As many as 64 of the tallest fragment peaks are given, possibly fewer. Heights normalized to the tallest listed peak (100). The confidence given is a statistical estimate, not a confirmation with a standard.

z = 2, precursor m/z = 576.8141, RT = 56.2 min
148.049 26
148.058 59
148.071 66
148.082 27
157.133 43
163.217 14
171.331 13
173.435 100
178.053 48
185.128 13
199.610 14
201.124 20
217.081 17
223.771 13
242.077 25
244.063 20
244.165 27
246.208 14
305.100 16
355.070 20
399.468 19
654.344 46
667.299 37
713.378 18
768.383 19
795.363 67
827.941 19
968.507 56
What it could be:
1) AISLNPC(cam)HLK (prob. 0.90)
Modifications: carbamidomethylation on C7 | Calculated monoisotopic mass: 1151.6121 Da | Precursor mass error: +1.3 ppm | Backbone bonds with an ion: 3 of 9 | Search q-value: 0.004 | Organism: Mus musculus | Observed mass: 1151.614 Da | Order not fixed by the main ion series: A1-I2, S3-L4, P6-K10
Fragment matches:
ion	m/z
a_2	157.133
b_2	185.128
a_3	244.165
y_5	654.344
y_6	768.383
y_8	968.507

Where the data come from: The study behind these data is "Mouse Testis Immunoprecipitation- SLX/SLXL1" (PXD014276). Material from Mus musculus was analysed. Immunoprecipitation of SLX/SLXL1 from mouse testis lysate followed by mass spectrometry. Testes from wild type, Slx knockout, Slxl1 knockout and double knockout males were compared to identify interacting proteins. Testis lysate IP with SLX/SLXL1 antibody on protein A Dynabeads, on-bead trypsin digestion, C18 desalting, nano LC (C18 50 cm, 180 min gradient), Orbitrap Fusion, data-dependent CID. Recorded for this sample: material: testis lysate; treatment: SLX/SLXL1 antibody immunoprecipitation. Peptides were generated by digestion with trypsin. Tandem mass spectra were obtained by HCD.